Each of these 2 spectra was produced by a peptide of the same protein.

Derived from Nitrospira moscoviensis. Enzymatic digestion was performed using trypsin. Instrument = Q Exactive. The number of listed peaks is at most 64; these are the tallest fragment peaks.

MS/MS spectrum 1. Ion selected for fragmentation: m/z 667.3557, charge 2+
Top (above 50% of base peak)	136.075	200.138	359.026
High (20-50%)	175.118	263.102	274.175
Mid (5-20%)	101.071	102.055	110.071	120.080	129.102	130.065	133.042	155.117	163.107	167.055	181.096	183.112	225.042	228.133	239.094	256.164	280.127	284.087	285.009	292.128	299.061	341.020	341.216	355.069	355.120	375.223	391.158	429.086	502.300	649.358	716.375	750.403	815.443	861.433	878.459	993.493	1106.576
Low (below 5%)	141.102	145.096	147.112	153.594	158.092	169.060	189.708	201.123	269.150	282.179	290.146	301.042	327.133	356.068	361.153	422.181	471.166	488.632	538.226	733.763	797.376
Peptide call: NLLDQTFIVDR, almost certain
Interpreted peaks: 101.071 [immonium Q]; 120.080 [immonium F]; 158.092 [y1-NH3]; 175.118 [y1]; 200.138 [a2]; 228.133 [b2]; 290.146 [y2]; 341.216 [b3]; 502.300 [y4]; 649.358 [y5]; 750.403 [y6]; 861.433 [y7-NH3]; 878.459 [y7]; 993.493 [y8]; 1106.576 [y9]

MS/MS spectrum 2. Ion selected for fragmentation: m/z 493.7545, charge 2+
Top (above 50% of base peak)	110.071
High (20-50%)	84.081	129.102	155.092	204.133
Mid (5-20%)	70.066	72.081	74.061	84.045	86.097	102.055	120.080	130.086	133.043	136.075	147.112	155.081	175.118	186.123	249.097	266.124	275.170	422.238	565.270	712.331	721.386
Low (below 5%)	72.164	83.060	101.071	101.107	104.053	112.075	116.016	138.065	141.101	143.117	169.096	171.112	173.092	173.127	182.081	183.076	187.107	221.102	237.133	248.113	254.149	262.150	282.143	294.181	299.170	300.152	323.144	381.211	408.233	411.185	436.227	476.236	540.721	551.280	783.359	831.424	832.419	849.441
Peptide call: HQGIEFAGK, almost certain
Interpreted peaks: 84.045 [immonium E-H2O]; 84.081 [immonium K-NH3]; 86.097 [immonium L/I]; 101.071 [immonium Q]; 101.107 [immonium K]; 102.055 [immonium E]; 110.071 [immonium H]; 120.080 [immonium F]; 129.102 [y1-H2O]; 130.086 [y1-NH3]; 143.117 [int(GI-CO)]; 147.112 [y1]; 171.112 [int(GI)]; 186.123 [y2-H2O]; 187.107 [y2-NH3]; 204.133 [y2]; 248.113 [b2-H2O]; 249.097 [b2-NH3]; 266.124 [b2]; 275.170 [y3]; 282.143 [int(GIE-H2O)]; 299.170 [int(QGI)]; 300.152 [int(GIE)]; 323.144 [b3]; 408.233 [a4]; 422.238 [y4]; 436.227 [b4]; 551.280 [y5]; 565.270 [b5]; 712.331 [b6]; 721.386 [y7]; 831.424 [y8-H2O]; 832.419 [y8-NH3]; 849.441 [y8]

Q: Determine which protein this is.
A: Iron(III) dicitrate transport protein FecA (fecA, A0A0K2G9R9).

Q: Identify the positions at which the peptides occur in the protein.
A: HQGIEFAGK (634-642), NLLDQTFIVDR (780-790).

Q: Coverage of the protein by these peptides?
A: Coverage: 20 of 810 residues, 2%.